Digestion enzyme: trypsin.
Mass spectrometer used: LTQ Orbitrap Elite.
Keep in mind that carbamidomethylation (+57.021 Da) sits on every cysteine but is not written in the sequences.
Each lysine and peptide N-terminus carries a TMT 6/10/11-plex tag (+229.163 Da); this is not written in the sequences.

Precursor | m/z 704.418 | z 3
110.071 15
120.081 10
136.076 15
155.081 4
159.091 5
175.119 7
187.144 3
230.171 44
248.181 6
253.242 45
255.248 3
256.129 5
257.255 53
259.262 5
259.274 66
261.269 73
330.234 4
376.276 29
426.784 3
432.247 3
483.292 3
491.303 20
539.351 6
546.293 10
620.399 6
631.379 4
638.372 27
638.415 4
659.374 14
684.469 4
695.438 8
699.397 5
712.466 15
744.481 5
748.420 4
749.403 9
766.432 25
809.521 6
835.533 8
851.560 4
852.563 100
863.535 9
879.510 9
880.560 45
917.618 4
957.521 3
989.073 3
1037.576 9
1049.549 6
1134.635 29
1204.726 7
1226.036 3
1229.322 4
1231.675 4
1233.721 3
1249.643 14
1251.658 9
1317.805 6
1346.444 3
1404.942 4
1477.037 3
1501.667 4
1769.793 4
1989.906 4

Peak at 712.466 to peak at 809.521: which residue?
Here the gap is 97.055, a match for proline (P) with its residue mass of 97.053.

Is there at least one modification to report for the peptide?
No, none to report.

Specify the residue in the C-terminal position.
It is lysine (K).

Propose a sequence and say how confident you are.
RLGVGPAPPGTLQFDK (0.99)

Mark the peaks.
imm F = 120.081, tag ion = 230.171, internal-PGT = 256.129, y1 = 376.276, y2 = 491.303, b3-NH3 = 539.351, y3 = 638.372, b4-NH3 = 638.415, a5 = 684.469, b5-NH3 = 695.438, b5 = 712.466, y4-H2O = 748.420, y4-NH3 = 749.403, y4 = 766.432, b6 = 809.521, a7 = 852.563, b7-NH3 = 863.535, y5 = 879.510, b7 = 880.560, y7 = 1037.576, y8 = 1134.635

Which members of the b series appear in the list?
b5, b6 and b7.

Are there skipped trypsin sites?
1 (after R1).